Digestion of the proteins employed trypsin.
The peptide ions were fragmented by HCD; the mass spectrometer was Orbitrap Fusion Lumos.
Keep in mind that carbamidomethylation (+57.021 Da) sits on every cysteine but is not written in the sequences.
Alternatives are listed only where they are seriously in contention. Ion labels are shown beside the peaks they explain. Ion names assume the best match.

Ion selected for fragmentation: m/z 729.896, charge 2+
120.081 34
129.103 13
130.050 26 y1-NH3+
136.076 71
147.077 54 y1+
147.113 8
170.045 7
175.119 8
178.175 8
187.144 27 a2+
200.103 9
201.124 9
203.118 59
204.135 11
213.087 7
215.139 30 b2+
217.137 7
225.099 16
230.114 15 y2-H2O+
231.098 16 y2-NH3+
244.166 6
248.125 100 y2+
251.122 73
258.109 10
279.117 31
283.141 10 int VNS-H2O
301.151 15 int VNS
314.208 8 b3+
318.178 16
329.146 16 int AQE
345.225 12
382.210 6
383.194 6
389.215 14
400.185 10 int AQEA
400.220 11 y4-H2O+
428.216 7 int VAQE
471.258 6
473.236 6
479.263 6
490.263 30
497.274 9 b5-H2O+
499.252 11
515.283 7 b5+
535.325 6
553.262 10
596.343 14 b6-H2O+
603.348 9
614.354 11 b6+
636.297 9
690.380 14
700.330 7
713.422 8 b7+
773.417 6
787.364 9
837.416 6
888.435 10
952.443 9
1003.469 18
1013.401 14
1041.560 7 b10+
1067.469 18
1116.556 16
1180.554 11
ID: TLVNSVVAQEAVTQ, 0.99
Formula: C62H107N17O23
Matched intensity: 37%
Measured neutral mass: 1457.777 Da
Order taken from the database: T1-L2, N4-S5, A8-E10, A11-V12